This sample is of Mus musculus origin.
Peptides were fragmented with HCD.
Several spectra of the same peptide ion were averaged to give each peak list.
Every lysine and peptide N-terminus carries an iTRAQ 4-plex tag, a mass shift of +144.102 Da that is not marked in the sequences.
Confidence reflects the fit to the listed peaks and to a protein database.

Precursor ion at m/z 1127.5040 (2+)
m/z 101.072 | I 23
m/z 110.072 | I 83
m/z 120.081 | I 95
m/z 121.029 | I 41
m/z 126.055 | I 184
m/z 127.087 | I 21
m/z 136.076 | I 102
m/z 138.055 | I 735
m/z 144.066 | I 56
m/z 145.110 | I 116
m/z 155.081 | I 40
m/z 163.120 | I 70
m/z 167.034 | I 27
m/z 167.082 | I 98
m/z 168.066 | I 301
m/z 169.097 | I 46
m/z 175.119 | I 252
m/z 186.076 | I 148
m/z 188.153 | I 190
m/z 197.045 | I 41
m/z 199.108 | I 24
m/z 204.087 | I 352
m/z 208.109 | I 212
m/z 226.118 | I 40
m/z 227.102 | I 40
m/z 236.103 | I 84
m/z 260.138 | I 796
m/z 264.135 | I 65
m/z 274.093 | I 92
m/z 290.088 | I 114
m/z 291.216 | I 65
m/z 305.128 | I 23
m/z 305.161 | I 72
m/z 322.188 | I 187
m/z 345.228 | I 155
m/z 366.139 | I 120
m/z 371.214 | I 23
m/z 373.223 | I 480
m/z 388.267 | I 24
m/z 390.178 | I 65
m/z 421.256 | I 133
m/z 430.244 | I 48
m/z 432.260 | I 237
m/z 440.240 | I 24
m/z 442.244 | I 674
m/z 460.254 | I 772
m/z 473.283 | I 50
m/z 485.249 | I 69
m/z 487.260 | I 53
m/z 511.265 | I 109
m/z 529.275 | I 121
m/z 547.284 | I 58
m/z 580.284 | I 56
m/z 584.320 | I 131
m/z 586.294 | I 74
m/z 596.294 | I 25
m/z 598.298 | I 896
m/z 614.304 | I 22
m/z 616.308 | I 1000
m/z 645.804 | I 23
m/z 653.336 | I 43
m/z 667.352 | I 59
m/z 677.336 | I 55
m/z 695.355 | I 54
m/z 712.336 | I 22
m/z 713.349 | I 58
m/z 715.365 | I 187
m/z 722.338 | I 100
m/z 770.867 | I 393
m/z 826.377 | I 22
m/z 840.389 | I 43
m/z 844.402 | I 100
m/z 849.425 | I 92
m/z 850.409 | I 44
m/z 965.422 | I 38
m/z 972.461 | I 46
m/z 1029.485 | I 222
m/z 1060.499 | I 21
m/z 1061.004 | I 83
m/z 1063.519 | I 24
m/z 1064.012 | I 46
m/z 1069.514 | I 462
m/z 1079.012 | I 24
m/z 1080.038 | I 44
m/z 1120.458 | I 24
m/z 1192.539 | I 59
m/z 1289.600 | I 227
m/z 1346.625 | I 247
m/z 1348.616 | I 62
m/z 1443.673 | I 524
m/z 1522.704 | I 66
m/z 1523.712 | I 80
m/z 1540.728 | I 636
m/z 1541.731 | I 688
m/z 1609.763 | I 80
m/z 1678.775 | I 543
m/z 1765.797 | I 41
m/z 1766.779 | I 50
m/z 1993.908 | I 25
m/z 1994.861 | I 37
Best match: DLSSS[+79.9663]PPGPYGQEMYVFR (confident, 99%)
Modifications: phosphorylation on S5
Elemental formula: C95[13C]3H145N23[15N]O33PS
Cleavages seen: 17 of 17
Species: Mus musculus
Stretches of unproven order: none
Annotation:
| m/z | ion |
|---|---|
| 101.072 | Q immonium |
| 120.081 | F immonium |
| 127.087 | int. PG-CO |
| 136.076 | Y immonium |
| 145.110 | cleaved tag |
| 155.081 | int. PG |
| 175.119 | y1 |
| 260.138 | b1 |
| 305.161 | y2-NH3 |
| 322.188 | y2 |
| 345.228 | a2 |
| 373.223 | b2 |
| 421.256 | y3 |
| 432.260 | a3 |
| 442.244 | b3-H2O |
| 460.254 | b3 |
| 529.275 | b4-H2O |
| 547.284 | b4 |
| 584.320 | y4 |
| 616.308 | b5-H3PO4 |
| 715.365 | y5 |
| 722.338 | y12^2 |
| 770.867 | y13^2 |
| 844.402 | y6 |
| 965.422 | b8 |
| 972.461 | y7 |
| 1029.485 | y8 |
| 1192.539 | y9 |
| 1289.600 | y10 |
| 1346.625 | y11 |
| 1443.673 | y12 |
| 1522.704 | y13-H2O |
| 1523.712 | y13-NH3 |
| 1540.728 | y13 |
| 1541.731 | y13+i |
| 1609.763 | y14-H3PO4 |
| 1994.861 | y17 |